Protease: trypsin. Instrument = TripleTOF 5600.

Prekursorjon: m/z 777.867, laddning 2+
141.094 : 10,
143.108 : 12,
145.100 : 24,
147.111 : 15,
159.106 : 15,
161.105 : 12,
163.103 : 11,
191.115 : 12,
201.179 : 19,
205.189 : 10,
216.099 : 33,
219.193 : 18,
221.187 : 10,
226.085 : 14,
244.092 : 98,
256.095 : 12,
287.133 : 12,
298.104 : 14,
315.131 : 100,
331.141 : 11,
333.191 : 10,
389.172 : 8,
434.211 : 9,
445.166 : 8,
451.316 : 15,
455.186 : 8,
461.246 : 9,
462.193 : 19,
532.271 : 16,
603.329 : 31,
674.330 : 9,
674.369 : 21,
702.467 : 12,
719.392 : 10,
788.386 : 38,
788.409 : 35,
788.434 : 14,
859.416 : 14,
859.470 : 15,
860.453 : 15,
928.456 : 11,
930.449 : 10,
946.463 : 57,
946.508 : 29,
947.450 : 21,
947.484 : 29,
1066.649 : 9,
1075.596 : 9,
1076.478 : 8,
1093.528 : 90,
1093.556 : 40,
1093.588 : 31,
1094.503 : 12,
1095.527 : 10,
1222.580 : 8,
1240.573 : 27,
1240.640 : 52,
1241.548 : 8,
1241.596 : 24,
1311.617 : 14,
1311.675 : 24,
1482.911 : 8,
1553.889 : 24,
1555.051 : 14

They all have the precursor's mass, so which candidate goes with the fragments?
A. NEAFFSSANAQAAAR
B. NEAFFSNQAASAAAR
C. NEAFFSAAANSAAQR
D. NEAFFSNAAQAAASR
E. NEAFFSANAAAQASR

E, namely NEAFFSANAAAQASR.

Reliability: 0.99
Marked peaks: 216.099: a2, 226.085: b2-H2O, 244.092: b2, 287.133: a3, 298.104: b3-NH3, 315.131: b3, 333.191: y3, 445.166: b4-NH3, 461.246: y4, 462.193: b4, 603.329: y6, 674.369: y7, 788.409: y8, 928.456: y10-H2O, 946.463: y10, 1076.478: b11-H2O, 1093.528: y11, 1094.503: b11, 1222.580: y12-H2O